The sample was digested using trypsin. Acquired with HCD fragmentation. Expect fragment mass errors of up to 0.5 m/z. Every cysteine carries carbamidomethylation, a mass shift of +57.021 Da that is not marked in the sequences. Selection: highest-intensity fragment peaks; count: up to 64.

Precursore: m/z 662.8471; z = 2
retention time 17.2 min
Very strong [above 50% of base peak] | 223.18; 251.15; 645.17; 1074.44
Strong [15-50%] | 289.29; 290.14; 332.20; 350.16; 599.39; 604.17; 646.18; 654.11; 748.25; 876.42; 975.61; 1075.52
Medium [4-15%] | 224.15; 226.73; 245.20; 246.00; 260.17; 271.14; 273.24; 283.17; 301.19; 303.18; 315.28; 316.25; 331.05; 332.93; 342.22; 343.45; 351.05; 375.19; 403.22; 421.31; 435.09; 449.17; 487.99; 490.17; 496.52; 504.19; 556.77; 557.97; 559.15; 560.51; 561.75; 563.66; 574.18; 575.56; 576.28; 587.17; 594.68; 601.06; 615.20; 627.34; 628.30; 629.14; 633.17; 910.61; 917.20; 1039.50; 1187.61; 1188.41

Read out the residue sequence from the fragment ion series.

Precursor neutral mass is 1323.680 Da (m/z 662.8471, charge state 2+).

y series, reading in from the C-terminus, initial value water plus a proton (19.018):
y2 246.00: +226.98 = a gap, perhaps A + R, or K/Q + V, or L/I + N
y3 375.19: +129.19 = E
y4 504.19: +129.00 = E
y5 633.17: +128.98 = E
y6 748.25: +115.08 = D
y7 876.42: +128.17 = K/Q
y8 975.61: +99.19 = V
y9 1074.44: +98.83 = V
y10 1187.61: +113.17 = L/I
What remains between the final y ion and the whole peptide (MH+)? 137.08 = H

Reading from the N-terminal end, the b series starts at a proton (1.007):
b2 251.15: +250.14 = a gap, perhaps H + L/I, or S + Y
b3 350.16: +99.01 = V
b4 449.17: +99.01 = V

Combined: HLVV(K/Q)DEEE{226.98}. These steps give only the mass of each gap. Leu and Ile weigh the same, so both are written L.

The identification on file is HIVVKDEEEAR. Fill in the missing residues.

226.98 Da is AR, whose residues add up to 227.138.
Its calculated mass is 1323.678 Da, and the precursor gives 1323.680.

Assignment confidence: 0.99
Fragment assignments: 246.00 = y2, 375.19 = y3, 504.19 = y4, 633.17 = y5, 748.25 = y6, 876.42 = y7, 975.61 = y8, 1074.44 = y9, 1187.61 = y10, 251.15 = b2, 350.16 = b3, 449.17 = b4, 289.29 = b5²⁺, 615.20 = y5-H2O, 332.20 = b3-H2O, 223.18 = a2, 421.31 = a4, 654.11 = precursor-H2O²⁺, 351.05 = b3+i, 1075.52 = y9+i